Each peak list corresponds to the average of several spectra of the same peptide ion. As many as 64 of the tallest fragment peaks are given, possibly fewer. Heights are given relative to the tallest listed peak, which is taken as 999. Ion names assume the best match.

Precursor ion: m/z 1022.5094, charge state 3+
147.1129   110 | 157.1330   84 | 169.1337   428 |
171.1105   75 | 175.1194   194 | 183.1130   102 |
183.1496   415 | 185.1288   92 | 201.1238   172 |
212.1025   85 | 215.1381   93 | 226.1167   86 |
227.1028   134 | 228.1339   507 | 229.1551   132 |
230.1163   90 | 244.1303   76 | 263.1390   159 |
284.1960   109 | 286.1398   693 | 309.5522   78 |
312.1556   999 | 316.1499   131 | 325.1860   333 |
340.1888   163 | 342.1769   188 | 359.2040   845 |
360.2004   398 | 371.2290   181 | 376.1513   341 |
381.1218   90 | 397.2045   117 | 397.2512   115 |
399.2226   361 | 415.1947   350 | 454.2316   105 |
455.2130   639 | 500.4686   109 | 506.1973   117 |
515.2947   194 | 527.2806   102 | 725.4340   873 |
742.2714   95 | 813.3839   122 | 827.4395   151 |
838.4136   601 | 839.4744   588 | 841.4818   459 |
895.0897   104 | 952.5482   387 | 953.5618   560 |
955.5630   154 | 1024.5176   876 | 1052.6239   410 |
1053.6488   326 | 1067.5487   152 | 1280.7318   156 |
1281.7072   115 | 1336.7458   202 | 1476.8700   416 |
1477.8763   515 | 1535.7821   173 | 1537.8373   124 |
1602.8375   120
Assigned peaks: {"y1": 175.1194, "b2": 228.1339, "PVD internal": 312.1556, "b3": 325.1860, "PIE internal": 340.1888, "y3-NH3": 342.1769, "y3": 359.2040, "PYD internal": 376.1513, "NPIE internal": 454.2316, "PIED internal": 455.2130, "y5": 515.2947, "y7": 725.4340, "b7": 813.3839, "y9": 953.5618, "y10": 1052.6239, "y12": 1280.7318, "y14": 1476.8700, "y14 iso1": 1477.8763}
Assignment: INPIEDMPYDENGTPVDIVLN[Deamidated]PLGVPSR, moderate; else INPIEDMPYDEN[Deamidated]GTPVDIVLNPLGVPSR, very weak
The peaks do not settle the modification site.

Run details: The analysed material came from Escherichia coli. Which fragmentation method? HCD.